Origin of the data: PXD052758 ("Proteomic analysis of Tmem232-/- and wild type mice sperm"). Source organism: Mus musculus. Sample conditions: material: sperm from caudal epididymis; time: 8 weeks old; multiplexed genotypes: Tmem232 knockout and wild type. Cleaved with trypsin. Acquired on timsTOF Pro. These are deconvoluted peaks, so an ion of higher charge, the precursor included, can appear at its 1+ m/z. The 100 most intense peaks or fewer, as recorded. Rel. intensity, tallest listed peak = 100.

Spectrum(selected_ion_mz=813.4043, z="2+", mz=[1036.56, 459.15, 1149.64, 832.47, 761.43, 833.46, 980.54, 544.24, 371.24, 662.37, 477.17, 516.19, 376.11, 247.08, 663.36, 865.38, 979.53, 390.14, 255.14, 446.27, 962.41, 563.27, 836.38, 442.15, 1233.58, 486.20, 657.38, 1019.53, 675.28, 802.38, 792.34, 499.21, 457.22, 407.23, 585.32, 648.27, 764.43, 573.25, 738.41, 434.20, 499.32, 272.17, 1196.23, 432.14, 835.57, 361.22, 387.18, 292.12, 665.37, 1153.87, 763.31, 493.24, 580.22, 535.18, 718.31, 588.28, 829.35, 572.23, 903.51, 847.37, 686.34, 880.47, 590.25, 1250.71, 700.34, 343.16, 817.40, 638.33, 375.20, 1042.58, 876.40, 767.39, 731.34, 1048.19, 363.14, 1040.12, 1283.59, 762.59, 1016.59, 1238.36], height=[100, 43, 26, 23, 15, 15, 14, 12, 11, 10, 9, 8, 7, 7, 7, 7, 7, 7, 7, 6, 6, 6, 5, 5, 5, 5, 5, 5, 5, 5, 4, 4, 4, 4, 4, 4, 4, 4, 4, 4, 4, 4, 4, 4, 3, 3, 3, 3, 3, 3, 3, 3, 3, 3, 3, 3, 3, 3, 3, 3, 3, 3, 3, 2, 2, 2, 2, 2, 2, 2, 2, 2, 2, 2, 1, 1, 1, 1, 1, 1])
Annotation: y2 (272.17) | y3 (371.24) | y5 (662.37) | y6 (761.43) | y7 (832.47) | y8 (979.53) | y9 (1036.56) | y10 (1149.64) | y11 (1250.71) | b2 (247.08) | b3 (376.11) | b4 (477.17) | b5 (590.25) | b8 (865.38) | y2-17 (255.14) | y9-17 (1019.53) | b4-18 (459.15) | b5-18 (572.23) | b8-18 (847.37)
Interpretation: DMETIGFAVYQVPR - very strong
Modifications: none
Molecular formula: C73H112N18O22S
Calculated monoisotopic mass: 1624.7919 Da
Precursor mass error: +1.3 ppm
Protein: Calpain-1 catalytic subunit (Capn1, O35350)
Location: 437-450
Taxon: Mus musculus